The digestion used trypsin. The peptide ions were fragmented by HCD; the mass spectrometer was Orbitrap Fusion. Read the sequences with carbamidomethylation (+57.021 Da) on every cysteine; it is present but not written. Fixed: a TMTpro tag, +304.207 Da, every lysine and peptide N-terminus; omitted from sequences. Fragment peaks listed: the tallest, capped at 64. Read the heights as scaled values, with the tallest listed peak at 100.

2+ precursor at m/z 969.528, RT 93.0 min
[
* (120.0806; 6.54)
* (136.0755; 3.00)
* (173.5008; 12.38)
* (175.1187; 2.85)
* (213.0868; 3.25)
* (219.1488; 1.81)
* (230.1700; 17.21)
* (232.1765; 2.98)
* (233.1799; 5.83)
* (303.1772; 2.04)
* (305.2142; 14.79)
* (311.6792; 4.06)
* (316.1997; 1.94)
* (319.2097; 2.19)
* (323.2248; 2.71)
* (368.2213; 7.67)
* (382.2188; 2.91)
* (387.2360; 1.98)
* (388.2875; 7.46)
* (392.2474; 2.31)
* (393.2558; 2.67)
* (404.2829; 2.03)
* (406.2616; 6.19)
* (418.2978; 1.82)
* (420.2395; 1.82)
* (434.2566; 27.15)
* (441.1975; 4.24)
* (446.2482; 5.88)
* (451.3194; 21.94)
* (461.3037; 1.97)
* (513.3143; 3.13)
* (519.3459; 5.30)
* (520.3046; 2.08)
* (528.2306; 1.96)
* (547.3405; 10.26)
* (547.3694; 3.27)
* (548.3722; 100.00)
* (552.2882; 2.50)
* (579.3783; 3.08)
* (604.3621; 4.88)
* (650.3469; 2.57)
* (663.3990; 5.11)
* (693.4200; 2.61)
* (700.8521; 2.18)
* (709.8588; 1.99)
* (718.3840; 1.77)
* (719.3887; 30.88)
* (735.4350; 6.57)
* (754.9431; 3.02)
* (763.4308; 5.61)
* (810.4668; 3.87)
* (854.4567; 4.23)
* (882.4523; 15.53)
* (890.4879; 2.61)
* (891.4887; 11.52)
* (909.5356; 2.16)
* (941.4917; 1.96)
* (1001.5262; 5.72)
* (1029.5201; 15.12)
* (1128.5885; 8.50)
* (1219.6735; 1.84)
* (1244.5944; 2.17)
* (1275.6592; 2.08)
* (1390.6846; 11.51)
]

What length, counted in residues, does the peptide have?
A total of 11 residues.

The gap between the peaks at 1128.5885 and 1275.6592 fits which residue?
They sit 147.0707 apart, and that matches phenylalanine (F) (residue mass 147.0684).

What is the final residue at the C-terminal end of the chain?
Lysine, written K.

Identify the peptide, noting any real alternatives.
ELGDYFVFDPK (confident, 99%)

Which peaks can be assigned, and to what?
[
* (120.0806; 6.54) [imm. F]
* (136.0755; 3.00) [imm. Y]
* (173.5008; 12.38) [?]
* (175.1187; 2.85) [?]
* (213.0868; 3.25) [int DP]
* (219.1488; 1.81) [?]
* (230.1700; 17.21) [?]
* (232.1765; 2.98) [?]
* (233.1799; 5.83) [?]
* (303.1772; 2.04) [?]
* (305.2142; 14.79) [tag ion]
* (311.6792; 4.06) [?]
* (316.1997; 1.94) [?]
* (319.2097; 2.19) [?]
* (323.2248; 2.71) [?]
* (368.2213; 7.67) [?]
* (382.2188; 2.91) [?]
* (387.2360; 1.98) [?]
* (388.2875; 7.46) [?]
* (392.2474; 2.31) [?]
* (393.2558; 2.67) [?]
* (404.2829; 2.03) [?]
* (406.2616; 6.19) [a1]
* (418.2978; 1.82) [?]
* (420.2395; 1.82) [?]
* (434.2566; 27.15) [b1]
* (441.1975; 4.24) [?]
* (446.2482; 5.88) [?]
* (451.3194; 21.94) [y1]
* (461.3037; 1.97) [?]
* (513.3143; 3.13) [?]
* (519.3459; 5.30) [a2]
* (520.3046; 2.08) [?]
* (528.2306; 1.96) [?]
* (547.3405; 10.26) [b2]
* (547.3694; 3.27) [?]
* (548.3722; 100.00) [y2]
* (552.2882; 2.50) [?]
* (579.3783; 3.08) [?]
* (604.3621; 4.88) [b3]
* (650.3469; 2.57) [?]
* (663.3990; 5.11) [y3]
* (693.4200; 2.61) [?]
* (700.8521; 2.18) [?]
* (709.8588; 1.99) [?]
* (718.3840; 1.77) [?]
* (719.3887; 30.88) [b4]
* (735.4350; 6.57) [?]
* (754.9431; 3.02) [?]
* (763.4308; 5.61) [?]
* (810.4668; 3.87) [y4]
* (854.4567; 4.23) [a5]
* (882.4523; 15.53) [b5]
* (890.4879; 2.61) [?]
* (891.4887; 11.52) [?]
* (909.5356; 2.16) [y5]
* (941.4917; 1.96) [?]
* (1001.5262; 5.72) [a6]
* (1029.5201; 15.12) [b6]
* (1128.5885; 8.50) [b7]
* (1219.6735; 1.84) [y7]
* (1244.5944; 2.17) [?]
* (1275.6592; 2.08) [b8]
* (1390.6846; 11.51) [b9]
]

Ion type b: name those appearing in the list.
b1, b2, b3, b4, b5, b6, b7, b8 and b9.

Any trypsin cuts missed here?
Missed sites: 0.